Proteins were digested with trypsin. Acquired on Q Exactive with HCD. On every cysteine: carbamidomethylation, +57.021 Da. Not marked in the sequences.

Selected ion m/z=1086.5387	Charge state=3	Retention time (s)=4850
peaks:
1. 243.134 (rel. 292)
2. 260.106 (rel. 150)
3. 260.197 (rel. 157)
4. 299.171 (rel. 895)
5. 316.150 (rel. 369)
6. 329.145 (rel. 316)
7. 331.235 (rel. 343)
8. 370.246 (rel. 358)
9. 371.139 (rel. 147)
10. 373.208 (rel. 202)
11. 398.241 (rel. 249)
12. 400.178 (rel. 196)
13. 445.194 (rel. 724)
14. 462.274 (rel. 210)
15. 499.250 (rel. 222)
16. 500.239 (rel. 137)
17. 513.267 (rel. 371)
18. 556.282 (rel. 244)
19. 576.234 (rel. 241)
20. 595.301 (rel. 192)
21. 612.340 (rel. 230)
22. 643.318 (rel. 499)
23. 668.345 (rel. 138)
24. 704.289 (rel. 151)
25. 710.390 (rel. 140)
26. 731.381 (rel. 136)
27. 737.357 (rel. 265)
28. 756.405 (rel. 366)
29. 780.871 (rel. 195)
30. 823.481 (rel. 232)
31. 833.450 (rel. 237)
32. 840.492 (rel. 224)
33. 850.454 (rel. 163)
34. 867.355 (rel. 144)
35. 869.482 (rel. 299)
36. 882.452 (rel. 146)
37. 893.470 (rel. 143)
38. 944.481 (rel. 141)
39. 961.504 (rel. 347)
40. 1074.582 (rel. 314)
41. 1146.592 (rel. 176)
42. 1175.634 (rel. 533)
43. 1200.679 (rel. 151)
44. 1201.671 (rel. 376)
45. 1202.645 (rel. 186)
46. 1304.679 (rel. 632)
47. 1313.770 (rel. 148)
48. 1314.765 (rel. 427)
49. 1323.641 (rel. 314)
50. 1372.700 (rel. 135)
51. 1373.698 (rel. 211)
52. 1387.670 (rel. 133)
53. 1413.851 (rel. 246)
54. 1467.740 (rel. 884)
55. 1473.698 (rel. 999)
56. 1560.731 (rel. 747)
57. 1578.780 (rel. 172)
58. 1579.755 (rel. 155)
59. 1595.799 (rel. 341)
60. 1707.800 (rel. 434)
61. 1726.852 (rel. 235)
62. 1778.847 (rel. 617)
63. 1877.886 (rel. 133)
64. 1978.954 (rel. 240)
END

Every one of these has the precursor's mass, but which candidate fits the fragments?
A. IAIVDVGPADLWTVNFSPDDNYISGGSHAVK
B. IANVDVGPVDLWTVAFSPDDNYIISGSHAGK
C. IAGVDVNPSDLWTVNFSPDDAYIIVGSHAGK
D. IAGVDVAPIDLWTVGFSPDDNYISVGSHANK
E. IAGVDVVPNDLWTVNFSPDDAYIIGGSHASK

Select B (IANVDVGPVDLWTVAFSPDDNYIISGSHAGK).

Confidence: secure, 99%
Assigned peaks:
299.171 b3
329.145 NVD internal
370.246 a4
398.241 b4
513.267 b5
556.282 y6
595.301 b6-17
612.340 b6
643.318 y7
737.357 y14^2+
756.405 y8
780.871 y15^2+
869.482 y9
1146.592 y11
1323.641 y25^2+
1473.698 y14
1560.731 y15
1707.800 y16
1778.847 y17
1877.886 y18
1978.954 y19